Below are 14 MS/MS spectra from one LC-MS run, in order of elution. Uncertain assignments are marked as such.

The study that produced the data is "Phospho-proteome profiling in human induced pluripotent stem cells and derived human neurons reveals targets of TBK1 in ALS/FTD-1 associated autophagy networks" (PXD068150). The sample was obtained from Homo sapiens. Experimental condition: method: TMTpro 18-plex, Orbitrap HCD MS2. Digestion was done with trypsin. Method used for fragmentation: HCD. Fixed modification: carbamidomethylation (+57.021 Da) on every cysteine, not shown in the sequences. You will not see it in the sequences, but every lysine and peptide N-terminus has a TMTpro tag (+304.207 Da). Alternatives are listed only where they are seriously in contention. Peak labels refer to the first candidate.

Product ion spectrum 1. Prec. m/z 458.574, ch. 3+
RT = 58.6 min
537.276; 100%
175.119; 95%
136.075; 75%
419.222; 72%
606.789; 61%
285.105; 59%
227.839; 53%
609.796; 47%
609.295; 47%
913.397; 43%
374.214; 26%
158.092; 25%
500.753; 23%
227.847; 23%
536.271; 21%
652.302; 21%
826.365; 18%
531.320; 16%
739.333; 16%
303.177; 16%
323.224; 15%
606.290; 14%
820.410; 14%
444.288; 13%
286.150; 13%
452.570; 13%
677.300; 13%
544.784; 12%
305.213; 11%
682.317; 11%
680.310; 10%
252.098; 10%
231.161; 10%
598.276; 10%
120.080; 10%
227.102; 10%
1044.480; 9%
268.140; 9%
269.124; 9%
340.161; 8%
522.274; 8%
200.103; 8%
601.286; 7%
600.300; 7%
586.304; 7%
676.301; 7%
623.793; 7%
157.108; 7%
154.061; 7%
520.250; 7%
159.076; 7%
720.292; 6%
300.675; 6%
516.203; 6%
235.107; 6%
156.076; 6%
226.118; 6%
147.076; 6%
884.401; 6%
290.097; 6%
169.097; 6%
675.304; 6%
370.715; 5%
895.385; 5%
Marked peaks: 175.119 [y1]; 303.177 [y2]; 374.214 [y3]; 537.276 [y4]; 652.302 [y5]; 739.333 [y6]; 826.365 [y7]; 913.397 [y8]; 231.161 [b1 2+]; 419.222 [b5 2+]; 500.753 [b6 2+]; 536.271 [b7 2+]; 600.300 [b8 2+]; 157.108 [y1-H2O]; 158.092 [y1-NH3]; 286.150 [y2-NH3]; 520.250 [y4-NH3]; 895.385 [y8-H2O]; 531.320 [b2-NH3]; 820.410 [b5-NH3]; 452.570 [prec-H2O 3+]; 200.103 [int(AQ)]; 235.107 [int(YA)]; 290.097 [int(SSD)]; 136.075 [Imm-Y]; 305.213 [cleaved tag]
Putative peptide: RSSSDYAQR [0.99]

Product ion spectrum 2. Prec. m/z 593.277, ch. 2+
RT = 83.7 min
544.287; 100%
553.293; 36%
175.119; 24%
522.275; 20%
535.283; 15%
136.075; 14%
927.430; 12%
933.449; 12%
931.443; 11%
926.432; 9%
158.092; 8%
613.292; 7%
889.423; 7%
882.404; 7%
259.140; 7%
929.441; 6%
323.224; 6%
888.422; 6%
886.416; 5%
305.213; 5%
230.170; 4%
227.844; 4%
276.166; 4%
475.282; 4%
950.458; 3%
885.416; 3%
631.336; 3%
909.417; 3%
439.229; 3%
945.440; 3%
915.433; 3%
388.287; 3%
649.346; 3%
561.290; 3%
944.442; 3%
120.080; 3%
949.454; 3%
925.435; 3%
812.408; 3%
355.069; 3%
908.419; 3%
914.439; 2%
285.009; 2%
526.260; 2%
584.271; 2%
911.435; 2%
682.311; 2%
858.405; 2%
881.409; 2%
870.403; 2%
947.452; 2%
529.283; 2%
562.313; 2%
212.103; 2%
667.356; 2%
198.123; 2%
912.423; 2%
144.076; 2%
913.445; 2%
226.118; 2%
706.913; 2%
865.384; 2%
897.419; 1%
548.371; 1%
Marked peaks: 175.119 [y1]; 276.166 [y2]; 439.229 [y3]; 526.260 [y4]; 613.292 [y5]; 158.092 [y1-NH3]; 259.140 [y2-NH3]; 682.311 [y6-H3PO4]; 475.282 [b2-H3PO4]; 562.313 [b3-H3PO4]; 649.346 [b4-H3PO4]; 812.408 [b5-H3PO4]; 544.287 [prec-H3PO4 2+]; 584.271 [prec-H2O 2+]; 136.075 [Imm-Y]; 305.213 [cleaved tag]
Putative peptide: TS[Phospho]SSYTR [0.75]; alternatively T[Phospho]SSSYTR [0.20]
Positional isomers that this scan does not fully resolve.

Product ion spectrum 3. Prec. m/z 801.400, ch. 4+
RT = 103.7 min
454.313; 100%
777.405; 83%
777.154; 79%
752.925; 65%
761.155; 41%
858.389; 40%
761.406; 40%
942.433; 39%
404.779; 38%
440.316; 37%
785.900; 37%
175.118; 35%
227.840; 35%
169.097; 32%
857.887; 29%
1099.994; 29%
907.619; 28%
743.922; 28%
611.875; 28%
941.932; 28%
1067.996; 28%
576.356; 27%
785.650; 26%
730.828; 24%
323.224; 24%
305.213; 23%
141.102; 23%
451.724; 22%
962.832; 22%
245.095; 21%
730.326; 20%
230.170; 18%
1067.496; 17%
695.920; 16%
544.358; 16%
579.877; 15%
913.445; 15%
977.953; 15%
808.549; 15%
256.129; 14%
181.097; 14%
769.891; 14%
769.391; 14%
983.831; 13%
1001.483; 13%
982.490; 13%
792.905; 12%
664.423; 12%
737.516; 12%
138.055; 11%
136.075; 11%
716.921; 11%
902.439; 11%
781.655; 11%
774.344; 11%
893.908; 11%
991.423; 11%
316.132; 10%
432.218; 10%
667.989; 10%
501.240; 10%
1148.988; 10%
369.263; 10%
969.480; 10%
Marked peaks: 175.118 [y1]; 432.218 [y3]; 737.516 [b1]; 369.263 [b1 2+]; 808.549 [b2]; 404.779 [b2 2+]; 907.619 [b3]; 454.313 [b3 2+]; 576.356 [b5 2+]; 611.875 [b6 2+]; 695.920 [b8 2+]; 501.240 [y4-H3PO4]; 902.439 [y8-H3PO4]; 451.724 [y8-H3PO4 2+]; 730.326 [y14-H3PO4 2+]; 857.887 [y17-H3PO4 2+]; 941.932 [y19-H3PO4 2+]; 256.129 [int(PAS)]; 316.132 [int(PM[Oxidation]A)]; 305.213 [cleaved tag]; 730.828 [y14-H3PO4 2+ 13C]; 858.389 [y17-H3PO4 2+ 13C]; 942.433 [y19-H3PO4 2+ 13C]
Putative peptide: KAVPM[Oxidation]APAPASPGSSNDSSARS[Phospho]QER [0.70]; alternatively KAVPM[Oxidation]APAPASPGSSNDS[Phospho]SARSQER [0.10]; alternatively KAVPM[Oxidation]APAPASPGSSNDSS[Phospho]ARSQER [0.10]
Positional isomers that this scan does not fully resolve.

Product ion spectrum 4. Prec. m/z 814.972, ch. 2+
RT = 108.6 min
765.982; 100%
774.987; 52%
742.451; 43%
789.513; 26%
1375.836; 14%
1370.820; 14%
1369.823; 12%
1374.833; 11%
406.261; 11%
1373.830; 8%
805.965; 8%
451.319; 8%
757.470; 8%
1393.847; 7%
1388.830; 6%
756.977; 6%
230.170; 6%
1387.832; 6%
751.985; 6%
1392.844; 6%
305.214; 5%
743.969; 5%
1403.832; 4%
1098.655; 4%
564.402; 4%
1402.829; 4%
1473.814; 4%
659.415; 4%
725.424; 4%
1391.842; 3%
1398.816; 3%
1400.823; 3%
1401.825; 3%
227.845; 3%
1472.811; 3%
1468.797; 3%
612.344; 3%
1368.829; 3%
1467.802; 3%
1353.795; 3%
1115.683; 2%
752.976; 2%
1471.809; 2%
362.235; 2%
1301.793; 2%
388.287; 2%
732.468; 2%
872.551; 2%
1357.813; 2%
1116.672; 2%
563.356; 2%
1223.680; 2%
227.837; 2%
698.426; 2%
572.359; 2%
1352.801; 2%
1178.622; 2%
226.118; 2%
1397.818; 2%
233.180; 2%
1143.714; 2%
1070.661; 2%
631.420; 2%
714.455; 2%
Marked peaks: 451.319 [y1]; 564.402 [y2]; 789.513 [y4]; 1223.680 [y7]; 612.344 [y7 2+]; 406.261 [b1]; 659.415 [b3]; 1178.622 [b7]; 872.551 [y5-H3PO4]; 563.356 [y7-H3PO4 2+]; 742.451 [b4-H3PO4]; 631.420 [a3]; 765.982 [prec-H3PO4 2+]; 805.965 [prec-H2O 2+]; 226.118 [int(PQ)]; 305.214 [cleaved tag]
Putative peptide: TPRT[Phospho]PQLK [0.99]

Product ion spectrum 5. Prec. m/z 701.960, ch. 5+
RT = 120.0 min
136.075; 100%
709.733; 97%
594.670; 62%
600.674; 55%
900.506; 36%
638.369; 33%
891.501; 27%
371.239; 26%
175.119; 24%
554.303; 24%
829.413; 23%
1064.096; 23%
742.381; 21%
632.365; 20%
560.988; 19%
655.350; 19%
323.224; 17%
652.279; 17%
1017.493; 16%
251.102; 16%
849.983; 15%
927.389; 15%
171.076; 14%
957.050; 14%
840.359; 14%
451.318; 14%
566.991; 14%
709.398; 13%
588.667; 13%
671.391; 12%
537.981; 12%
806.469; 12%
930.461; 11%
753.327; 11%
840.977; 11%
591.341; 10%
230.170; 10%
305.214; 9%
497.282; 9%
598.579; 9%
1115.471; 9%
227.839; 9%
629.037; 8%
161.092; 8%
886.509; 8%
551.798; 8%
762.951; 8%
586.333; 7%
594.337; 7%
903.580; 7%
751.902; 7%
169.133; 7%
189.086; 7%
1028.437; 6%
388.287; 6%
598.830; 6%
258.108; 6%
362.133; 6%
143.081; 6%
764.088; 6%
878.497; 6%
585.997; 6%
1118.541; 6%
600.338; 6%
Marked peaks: 175.119 [y1]; 371.239 [y3]; 652.279 [y6]; 753.327 [y7]; 840.359 [y8]; 927.389 [y9]; 1028.437 [y10]; 1115.471 [y11]; 762.951 [b9 2+]; 806.469 [b10 2+]; 537.981 [b10 3+]; 849.983 [b11 2+]; 566.991 [b11 3+]; 900.506 [b12 2+]; 600.674 [b12 3+]; 957.050 [b13 2+]; 638.369 [b13 3+]; 671.391 [b14 3+]; 1064.096 [b15 2+]; 709.733 [b15 3+]; 764.088 [b16 3+]; 497.282 [y5-H3PO4]; 554.303 [y6-H3PO4]; 655.350 [y7-H3PO4]; 742.381 [y8-H3PO4]; 829.413 [y9-H3PO4]; 930.461 [y10-H3PO4]; 1017.493 [y11-H3PO4]; 1118.541 [y12-H3PO4]; 840.977 [b11-H2O 2+]; 891.501 [b12-H2O 2+]; 161.092 [int(ST-CO)]; 171.076 [int(ST-H2O)]; 189.086 [int(ST)]; 136.075 [Imm-Y]; 305.214 [cleaved tag]
Putative peptide: RKVTGTEGSSSTLVDYTSTSSTGGS[Phospho]PVR [0.99]

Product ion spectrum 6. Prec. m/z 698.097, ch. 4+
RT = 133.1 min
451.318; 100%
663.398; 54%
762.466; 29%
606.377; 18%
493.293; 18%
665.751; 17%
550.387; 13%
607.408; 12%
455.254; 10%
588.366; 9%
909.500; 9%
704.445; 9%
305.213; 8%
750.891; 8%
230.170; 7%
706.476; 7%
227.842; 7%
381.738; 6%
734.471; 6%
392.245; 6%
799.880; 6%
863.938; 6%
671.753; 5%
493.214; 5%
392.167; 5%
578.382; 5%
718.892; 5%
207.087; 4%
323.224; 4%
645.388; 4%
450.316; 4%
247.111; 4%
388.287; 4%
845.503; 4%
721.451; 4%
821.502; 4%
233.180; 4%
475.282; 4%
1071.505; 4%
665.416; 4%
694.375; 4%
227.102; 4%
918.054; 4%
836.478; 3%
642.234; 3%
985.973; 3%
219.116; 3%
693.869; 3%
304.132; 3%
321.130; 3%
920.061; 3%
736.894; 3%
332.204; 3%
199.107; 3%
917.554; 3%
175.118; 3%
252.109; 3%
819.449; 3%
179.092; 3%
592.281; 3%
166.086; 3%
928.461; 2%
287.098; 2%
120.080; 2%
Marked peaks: 451.318 [y1]; 550.387 [y2]; 607.408 [y3]; 721.451 [y4]; 836.478 [y5]; 392.245 [b1]; 493.293 [b2]; 606.377 [b3]; 663.398 [b4]; 762.466 [b5]; 909.500 [b6]; 799.880 [b12 2+]; 819.449 [y5-NH3]; 475.282 [b2-H2O]; 588.366 [b3-H2O]; 645.388 [b4-H2O]; 845.503 [b6-CH4SO]; 693.869 [b11-H3PO4 2+]; 750.891 [b12-H3PO4 2+]; 863.938 [b14-H3PO4 2+]; 928.461 [b15-H3PO4 2+]; 985.973 [b16-H3PO4 2+]; 1071.505 [b18-H3PO4 2+]; 578.382 [a3]; 734.471 [a5]; 199.107 [int(PE-CO)]; 219.116 [int(VM[Oxidation]-CO)]; 227.102 [int(PE)]; 247.111 [int(VM[Oxidation])]; 252.109 [int(HN)]; 287.098 [int(DNG)]; 304.132 [int(GVM[Oxidation])]; 642.234 [int(PEEDNG)]; 305.213 [cleaved tag]; 694.375 [b11-H3PO4 2+ 13C]
Putative peptide: STIGVM[Oxidation]VTAS[Phospho]HNPEEDNGVK [0.70]; alternatively STIGVM[Oxidation]VT[Phospho]ASHNPEEDNGVK [0.30]
Positional isomers that this scan does not fully resolve.

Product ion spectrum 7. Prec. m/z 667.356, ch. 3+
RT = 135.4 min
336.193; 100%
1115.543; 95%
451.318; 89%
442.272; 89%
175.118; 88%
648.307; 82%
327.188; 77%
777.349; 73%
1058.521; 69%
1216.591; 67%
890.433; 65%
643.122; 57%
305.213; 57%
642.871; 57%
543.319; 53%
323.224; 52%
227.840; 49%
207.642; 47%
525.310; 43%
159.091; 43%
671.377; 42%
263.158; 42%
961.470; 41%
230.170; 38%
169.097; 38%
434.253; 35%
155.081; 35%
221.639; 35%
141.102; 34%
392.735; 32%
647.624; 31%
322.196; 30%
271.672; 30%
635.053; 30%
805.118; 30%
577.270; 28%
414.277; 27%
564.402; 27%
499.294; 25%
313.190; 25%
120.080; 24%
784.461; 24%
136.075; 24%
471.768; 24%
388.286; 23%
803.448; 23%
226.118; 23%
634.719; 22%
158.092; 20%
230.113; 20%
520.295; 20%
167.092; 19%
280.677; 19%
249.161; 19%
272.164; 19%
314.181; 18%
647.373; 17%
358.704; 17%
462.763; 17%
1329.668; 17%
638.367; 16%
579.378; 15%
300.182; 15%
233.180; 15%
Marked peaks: 175.118 [y1]; 577.270 [y4]; 648.307 [y5]; 777.349 [y6]; 890.433 [y7]; 961.470 [y8]; 1058.521 [y9]; 1115.543 [y10]; 1216.591 [y11]; 1329.668 [y12]; 442.272 [b1]; 221.639 [b1 2+]; 543.319 [b2]; 272.164 [b2 2+]; 671.377 [b3]; 336.193 [b3 2+]; 784.461 [b4]; 392.735 [b4 2+]; 471.768 [b6 2+]; 520.295 [b7 2+]; 158.092 [y1-NH3]; 525.310 [b2-H2O]; 263.158 [b2-H2O 2+]; 327.188 [b3-H2O 2+]; 434.253 [b5-H2O 2+]; 462.763 [b6-H2O 2+]; 414.277 [a1]; 141.102 [int(PA-CO)]; 155.081 [int(GP)]; 169.097 [int(PA)]; 226.118 [int(GPA)]; 230.113 [int(TQ)]; 159.091 [Imm-W]; 305.213 [cleaved tag]
Putative peptide: HTQLTGPALEAWTDR [0.99]

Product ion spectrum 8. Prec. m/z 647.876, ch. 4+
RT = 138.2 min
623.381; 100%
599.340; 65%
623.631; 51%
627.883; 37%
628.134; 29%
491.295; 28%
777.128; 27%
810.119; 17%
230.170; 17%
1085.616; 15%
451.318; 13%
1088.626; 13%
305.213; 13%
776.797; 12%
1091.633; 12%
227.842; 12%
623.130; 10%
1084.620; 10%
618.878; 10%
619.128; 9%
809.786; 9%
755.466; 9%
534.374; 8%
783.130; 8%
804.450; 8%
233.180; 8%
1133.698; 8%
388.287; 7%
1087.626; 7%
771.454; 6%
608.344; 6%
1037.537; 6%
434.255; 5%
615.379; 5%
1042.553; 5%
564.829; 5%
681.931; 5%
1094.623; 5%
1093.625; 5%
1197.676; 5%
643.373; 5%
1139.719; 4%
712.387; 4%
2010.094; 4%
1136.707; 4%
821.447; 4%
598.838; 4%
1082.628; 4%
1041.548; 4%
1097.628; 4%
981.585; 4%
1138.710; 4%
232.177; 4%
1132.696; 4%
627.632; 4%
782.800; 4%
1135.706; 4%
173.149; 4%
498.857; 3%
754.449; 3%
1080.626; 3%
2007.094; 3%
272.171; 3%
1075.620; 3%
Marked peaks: 451.318 [y1]; 498.857 [y3 2+]; 534.374 [y4 2+]; 804.450 [y8 2+]; 434.255 [b1]; 981.585 [b3]; 491.295 [b3 2+]; 564.829 [b4 2+]; 681.931 [y7-H3PO4 2+]; 755.466 [y8-H3PO4 2+]; 1197.676 [b5-H3PO4]; 599.340 [b5-H3PO4 2+]; 712.387 [b7-H3PO4 2+]; 623.381 [prec-H3PO4 4+]; 643.373 [prec-H2O 4+]; 305.213 [cleaved tag]; 623.631 [prec-H3PO4 4+ 13C]
Putative peptide: EKDFS[Phospho]PEALKK [0.99]

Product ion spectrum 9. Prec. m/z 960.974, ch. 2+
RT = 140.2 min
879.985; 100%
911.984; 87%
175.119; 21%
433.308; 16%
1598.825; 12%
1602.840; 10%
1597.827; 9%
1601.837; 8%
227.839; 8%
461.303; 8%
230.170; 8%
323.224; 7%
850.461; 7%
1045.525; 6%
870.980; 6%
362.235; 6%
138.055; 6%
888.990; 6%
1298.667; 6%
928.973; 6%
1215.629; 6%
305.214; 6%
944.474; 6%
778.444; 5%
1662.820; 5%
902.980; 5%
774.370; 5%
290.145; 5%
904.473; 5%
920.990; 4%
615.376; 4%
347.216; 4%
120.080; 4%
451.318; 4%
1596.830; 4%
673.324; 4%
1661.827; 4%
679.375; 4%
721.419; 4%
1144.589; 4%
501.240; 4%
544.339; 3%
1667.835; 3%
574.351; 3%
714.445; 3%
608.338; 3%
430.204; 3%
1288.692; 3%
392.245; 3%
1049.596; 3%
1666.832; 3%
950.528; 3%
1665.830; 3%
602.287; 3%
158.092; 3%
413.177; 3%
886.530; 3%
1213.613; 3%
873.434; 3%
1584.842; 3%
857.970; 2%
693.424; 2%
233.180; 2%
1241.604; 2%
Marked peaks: 175.119 [y1]; 290.145 [y2]; 362.235 [b1]; 461.303 [b2]; 608.338 [b3]; 679.375 [b4]; 778.444 [b5]; 950.528 [b7]; 1049.596 [b8]; 158.092 [y1-NH3]; 430.204 [y4-H3PO4]; 501.240 [y5-H3PO4]; 602.287 [y6-H3PO4]; 673.324 [y7-H3PO4]; 774.370 [y8-H3PO4]; 873.434 [y9-H3PO4]; 944.474 [y10-H3PO4]; 1045.525 [y11-H3PO4]; 1144.589 [y12-H3PO4]; 1215.629 [y13-H3PO4]; 544.339 [b3-CH4SO]; 615.376 [b4-CH4SO]; 714.445 [b5-CH4SO]; 886.530 [b7-CH4SO]; 433.308 [a2]; 911.984 [prec-H3PO4 2+]; 928.973 [prec-CH4SO 2+]; 305.214 [cleaved tag]
Putative peptide: GVM[Oxidation]AVTAVTATAAS[Phospho]DR [0.98]

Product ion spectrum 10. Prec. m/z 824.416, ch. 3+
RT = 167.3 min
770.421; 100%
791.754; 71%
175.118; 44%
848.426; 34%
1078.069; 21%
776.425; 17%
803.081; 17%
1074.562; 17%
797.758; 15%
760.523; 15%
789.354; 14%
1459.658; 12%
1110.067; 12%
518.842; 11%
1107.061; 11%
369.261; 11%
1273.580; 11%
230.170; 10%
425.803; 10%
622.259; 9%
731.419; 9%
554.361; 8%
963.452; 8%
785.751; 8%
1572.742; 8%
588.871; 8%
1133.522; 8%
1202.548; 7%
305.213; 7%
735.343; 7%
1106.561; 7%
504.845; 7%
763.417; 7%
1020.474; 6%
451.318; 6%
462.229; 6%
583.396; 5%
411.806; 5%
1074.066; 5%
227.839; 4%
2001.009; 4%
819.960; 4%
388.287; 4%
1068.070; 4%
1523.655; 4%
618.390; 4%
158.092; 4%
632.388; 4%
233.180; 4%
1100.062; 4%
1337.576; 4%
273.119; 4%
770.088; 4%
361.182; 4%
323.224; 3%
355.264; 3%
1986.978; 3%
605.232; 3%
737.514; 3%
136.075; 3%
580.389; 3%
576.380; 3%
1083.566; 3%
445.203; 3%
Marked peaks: 175.118 [y1]; 361.182 [y3]; 462.229 [y4]; 622.259 [y5]; 735.343 [y6]; 848.426 [y7]; 963.452 [y8]; 737.514 [b1]; 369.261 [b1 2+]; 425.803 [b2 2+]; 518.842 [b3 2+]; 554.361 [b4 2+]; 158.092 [y1-NH3]; 273.119 [y2-NH3]; 445.203 [y4-NH3]; 605.232 [y5-NH3]; 1133.522 [y10-CH4SO]; 1337.576 [y12-H3PO4]; 1523.655 [y13-H3PO4]; 588.871 [b5-H3PO4 2+]; 632.388 [b6-H3PO4 2+]; 763.417 [b8-H3PO4 2+]; 819.960 [b9-H3PO4 2+]; 791.754 [prec-H3PO4 3+]; 803.081 [prec-CH4SO 3+]; 305.213 [cleaved tag]
Putative peptide: KIWAS[Phospho]SM[Oxidation]DLLCTADR [0.90]; alternatively KIWASS[Phospho]M[Oxidation]DLLCTADR [0.05]
Positional isomers that this scan does not fully resolve.

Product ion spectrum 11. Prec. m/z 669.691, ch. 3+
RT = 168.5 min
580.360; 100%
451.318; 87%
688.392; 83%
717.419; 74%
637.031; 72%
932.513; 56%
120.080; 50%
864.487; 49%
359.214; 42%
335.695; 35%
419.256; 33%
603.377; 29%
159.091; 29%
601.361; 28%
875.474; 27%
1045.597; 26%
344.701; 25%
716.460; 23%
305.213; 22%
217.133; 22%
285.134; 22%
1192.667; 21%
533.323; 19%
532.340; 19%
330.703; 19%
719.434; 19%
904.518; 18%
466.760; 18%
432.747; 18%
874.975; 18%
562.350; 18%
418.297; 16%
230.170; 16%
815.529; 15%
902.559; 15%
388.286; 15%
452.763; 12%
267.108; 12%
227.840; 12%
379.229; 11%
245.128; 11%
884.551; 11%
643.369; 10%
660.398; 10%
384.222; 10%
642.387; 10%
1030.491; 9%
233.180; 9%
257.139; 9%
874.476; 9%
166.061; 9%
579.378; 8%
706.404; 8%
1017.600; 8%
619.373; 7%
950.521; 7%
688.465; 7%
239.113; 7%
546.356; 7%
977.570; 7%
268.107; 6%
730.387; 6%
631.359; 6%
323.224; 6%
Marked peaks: 451.318 [y1]; 580.360 [y2]; 717.419 [y3]; 359.214 [y3 2+]; 864.487 [y4]; 432.747 [y4 2+]; 977.570 [y5]; 419.256 [b1]; 532.340 [b2]; 619.373 [b3]; 1030.491 [b6]; 562.350 [y2-H2O]; 601.361 [b3-H2O]; 688.392 [b4-H3PO4]; 932.513 [b6-H3PO4]; 1045.597 [b7-H3PO4]; 1192.667 [b8-H3PO4]; 637.031 [prec-H3PO4 3+]; 217.133 [int(PF-CO)]; 239.113 [int(HE-CO)]; 245.128 [int(PF)]; 257.139 [int(FH-CO)]; 267.108 [int(HE)]; 285.134 [int(FH)]; 120.080 [Imm-F]; 305.213 [cleaved tag]
Putative peptide: NLSS[Phospho]PFIFHEK [0.90]; alternatively NLS[Phospho]SPFIFHEK [0.05]
Positional isomers that this scan does not fully resolve.

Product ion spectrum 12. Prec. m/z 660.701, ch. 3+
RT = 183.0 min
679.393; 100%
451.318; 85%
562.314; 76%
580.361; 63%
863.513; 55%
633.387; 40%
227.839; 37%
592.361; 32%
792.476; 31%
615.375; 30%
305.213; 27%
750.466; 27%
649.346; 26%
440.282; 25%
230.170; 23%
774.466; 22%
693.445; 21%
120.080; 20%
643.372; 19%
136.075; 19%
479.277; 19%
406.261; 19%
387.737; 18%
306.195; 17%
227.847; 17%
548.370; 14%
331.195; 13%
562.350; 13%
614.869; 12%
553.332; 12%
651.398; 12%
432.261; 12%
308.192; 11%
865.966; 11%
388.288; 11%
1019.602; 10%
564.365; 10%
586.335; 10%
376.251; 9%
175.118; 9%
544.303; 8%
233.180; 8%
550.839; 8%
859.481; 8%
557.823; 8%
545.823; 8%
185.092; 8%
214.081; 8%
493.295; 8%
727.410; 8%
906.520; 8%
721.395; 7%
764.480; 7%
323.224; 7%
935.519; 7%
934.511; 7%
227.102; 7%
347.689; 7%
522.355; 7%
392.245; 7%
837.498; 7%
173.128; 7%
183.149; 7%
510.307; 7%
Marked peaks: 451.318 [y1]; 580.361 [y2]; 693.445 [y3]; 750.466 [y4]; 837.498 [y5]; 392.245 [b1]; 479.277 [b2]; 592.361 [b3]; 679.393 [b4]; 792.476 [b5]; 863.513 [b6]; 562.350 [y2-H2O]; 906.520 [y6-H3PO4]; 1019.602 [y7-H3PO4]; 510.307 [y7-H3PO4 2+]; 545.823 [y8-H3PO4 2+]; 774.466 [b5-H2O]; 564.365 [a3]; 651.398 [a4]; 764.480 [a5]; 305.213 [cleaved tag]
Putative peptide: SSLSIALS[Phospho]SGLEK [0.95]

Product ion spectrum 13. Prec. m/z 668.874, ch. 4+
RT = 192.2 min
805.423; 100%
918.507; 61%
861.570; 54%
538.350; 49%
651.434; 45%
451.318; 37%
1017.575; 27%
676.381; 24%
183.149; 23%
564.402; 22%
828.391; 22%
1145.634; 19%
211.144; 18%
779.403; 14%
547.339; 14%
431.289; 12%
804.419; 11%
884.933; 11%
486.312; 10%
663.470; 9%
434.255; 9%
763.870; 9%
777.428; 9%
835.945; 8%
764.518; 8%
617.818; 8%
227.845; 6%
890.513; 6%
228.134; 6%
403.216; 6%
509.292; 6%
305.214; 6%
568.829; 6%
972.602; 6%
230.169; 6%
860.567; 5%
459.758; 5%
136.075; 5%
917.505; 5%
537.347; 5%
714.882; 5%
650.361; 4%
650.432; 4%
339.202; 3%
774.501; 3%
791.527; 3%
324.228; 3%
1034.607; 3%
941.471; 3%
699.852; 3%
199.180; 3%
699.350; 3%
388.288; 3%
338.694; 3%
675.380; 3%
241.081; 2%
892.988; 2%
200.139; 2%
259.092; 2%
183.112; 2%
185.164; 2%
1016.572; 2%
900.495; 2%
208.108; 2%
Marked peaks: 451.318 [y1]; 564.402 [y2]; 663.470 [y3]; 791.527 [y4]; 617.818 [b5 2+]; 699.350 [b6 2+]; 763.870 [b7 2+]; 828.391 [b8 2+]; 884.933 [b9 2+]; 941.471 [b10 2+]; 774.501 [y4-NH3]; 568.829 [b5-H3PO4 2+]; 650.361 [b6-H3PO4 2+]; 714.882 [b7-H3PO4 2+]; 779.403 [b8-H3PO4 2+]; 835.945 [b9-H3PO4 2+]; 136.075 [Imm-Y]; 305.214 [cleaved tag]; 699.852 [b6 2+ 13C]
Putative peptide: KQS[Phospho]SDYEELIQVLK [0.50]; alternatively KQSS[Phospho]DYEELIQVLK [0.50]
Positional isomers that this scan does not fully resolve.

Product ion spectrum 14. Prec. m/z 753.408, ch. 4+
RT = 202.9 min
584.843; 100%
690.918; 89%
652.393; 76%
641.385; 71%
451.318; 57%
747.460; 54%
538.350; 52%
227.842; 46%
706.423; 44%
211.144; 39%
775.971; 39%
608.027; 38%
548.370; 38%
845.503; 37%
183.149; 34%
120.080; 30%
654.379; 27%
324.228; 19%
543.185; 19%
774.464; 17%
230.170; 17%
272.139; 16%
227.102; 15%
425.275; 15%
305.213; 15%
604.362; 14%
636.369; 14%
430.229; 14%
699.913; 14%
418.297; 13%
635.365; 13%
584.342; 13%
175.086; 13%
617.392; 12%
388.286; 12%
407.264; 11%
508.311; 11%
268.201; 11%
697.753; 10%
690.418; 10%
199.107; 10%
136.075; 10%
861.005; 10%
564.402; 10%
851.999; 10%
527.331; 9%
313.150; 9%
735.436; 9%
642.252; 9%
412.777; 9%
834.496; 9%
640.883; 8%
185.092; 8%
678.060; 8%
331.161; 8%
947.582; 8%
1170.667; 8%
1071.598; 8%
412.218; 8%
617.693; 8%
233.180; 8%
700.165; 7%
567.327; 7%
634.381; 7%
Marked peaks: 451.318 [y1]; 538.350 [y2]; 652.393 [y3]; 412.777 [b2 2+]; 527.331 [b4 2+]; 584.843 [b5 2+]; 641.385 [b6 2+]; 690.918 [b7 2+]; 747.460 [b8 2+]; 775.971 [b9 2+]; 634.381 [y3-H2O]; 635.365 [y3-NH3]; 834.496 [y5-H3PO4]; 947.582 [y6-H3PO4]; 861.005 [b11-H3PO4 2+]; 120.080 [Imm-F]; 305.213 [cleaved tag]
Putative peptide: SKTQDIVLGTS[Phospho]FLS[Phospho]INSK [0.75]; alternatively SKTQDIVLGT[Phospho]SFLS[Phospho]INSK [0.25]
Positional isomers that this scan does not fully resolve.